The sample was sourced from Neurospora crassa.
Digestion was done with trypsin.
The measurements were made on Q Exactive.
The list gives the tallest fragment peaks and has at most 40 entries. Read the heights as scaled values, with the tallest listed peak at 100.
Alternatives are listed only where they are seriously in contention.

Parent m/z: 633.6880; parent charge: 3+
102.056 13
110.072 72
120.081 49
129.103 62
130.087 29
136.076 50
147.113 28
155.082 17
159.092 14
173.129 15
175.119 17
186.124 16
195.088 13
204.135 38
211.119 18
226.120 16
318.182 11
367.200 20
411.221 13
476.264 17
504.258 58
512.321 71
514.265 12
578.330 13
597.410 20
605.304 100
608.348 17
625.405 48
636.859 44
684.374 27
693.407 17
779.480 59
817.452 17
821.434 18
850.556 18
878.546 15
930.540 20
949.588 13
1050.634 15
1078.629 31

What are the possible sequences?
RLIEIPGVAEHGLFYGK
Est. probability: 99%

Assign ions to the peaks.
102.06 Imm-E, 110.07 Imm-H, 120.08 Imm-F, 129.10 y(1)-H2O+, 130.09 y(1)-NH3+, 136.08 Imm-Y, 147.11 y(1)+, 155.08 int PG, 186.12 y(2)-H2O+, 195.09 int HG, 204.14 y(2)+, 318.18 int GLF, 367.20 y(3)+, 411.22 y(7)++, 512.32 b(4)+, 514.27 y(4)+, 597.41 a(5)+, 608.35 b(11)++, 625.41 b(5)+, 636.86 b(12)++, 684.37 y(6)+, 693.41 b(13)++, 779.48 b(7)+, 821.43 y(7)+, 850.56 a(8)+, 878.55 b(8)+, 949.59 b(9)+, 1050.63 a(10)+, 1078.63 b(10)+